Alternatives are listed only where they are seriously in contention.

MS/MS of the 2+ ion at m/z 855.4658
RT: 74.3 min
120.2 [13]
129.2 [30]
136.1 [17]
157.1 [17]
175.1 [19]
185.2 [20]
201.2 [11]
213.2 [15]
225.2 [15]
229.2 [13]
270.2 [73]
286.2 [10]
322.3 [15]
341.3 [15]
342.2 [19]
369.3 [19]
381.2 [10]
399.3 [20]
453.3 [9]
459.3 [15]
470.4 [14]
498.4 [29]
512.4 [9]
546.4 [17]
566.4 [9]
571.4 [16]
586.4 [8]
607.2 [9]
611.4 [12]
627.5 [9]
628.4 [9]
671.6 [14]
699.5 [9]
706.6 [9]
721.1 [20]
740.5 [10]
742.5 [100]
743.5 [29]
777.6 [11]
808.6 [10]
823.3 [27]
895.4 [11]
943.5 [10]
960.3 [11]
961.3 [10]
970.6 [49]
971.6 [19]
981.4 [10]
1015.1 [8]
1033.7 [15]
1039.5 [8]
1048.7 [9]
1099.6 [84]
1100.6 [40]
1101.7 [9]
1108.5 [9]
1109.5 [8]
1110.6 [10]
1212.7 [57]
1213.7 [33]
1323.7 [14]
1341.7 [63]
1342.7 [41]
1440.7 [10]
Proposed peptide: GVLVEIEDLPVSHFR, 0.99
PTMs: none | Elemental formula: C78H124N20O23 | Calculated monoisotopic mass: 1708.9148 Da | Precursor mass error: +1.3 ppm | Explained intensity: 69% | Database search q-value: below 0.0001 | Observed mass: 1708.917 Da
Matched peaks: 175.1 = y1 | 322.3 = y2 | 459.3 = y3 | 546.4 = y4 | 742.5 = y6 | 970.6 = y8 | 1099.6 = y9 | 1212.7 = y10 | 1341.7 = y11 | 671.6 = y11++ | 1440.7 = y12 | 721.1 = y12++ | 777.6 = y13++ | 157.1 = b2 | 270.2 = b3 | 369.3 = b4 | 498.4 = b5 | 611.4 = b6 | 740.5 = b7 | 627.5 = y5-H2O | 1323.7 = y11-H2O | 129.2 = a2 | 341.3 = a4 | 470.4 = a5 | 120.2 = immonium F | 743.5 = y6 isotope | 971.6 = y8 isotope | 1100.6 = y9 isotope | 1213.7 = y10 isotope | 1342.7 = y11 isotope

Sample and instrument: Biological source: Mus musculus. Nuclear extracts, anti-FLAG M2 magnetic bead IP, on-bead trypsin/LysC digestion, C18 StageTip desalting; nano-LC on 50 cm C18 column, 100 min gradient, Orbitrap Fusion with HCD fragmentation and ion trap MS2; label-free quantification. Experimental condition: strain: TX1072 female embryonic stem cell line or derived clone; material: embryonic stem cell nuclear extract; extract: anti-FLAG immunoprecipitation, on-bead digest. The peptides result from digestion with trypsin. Tandem mass spectra were obtained on Orbitrap Fusion by means of HCD fragmentation. The fragment scans are low resolution (about ±0.5 m/z).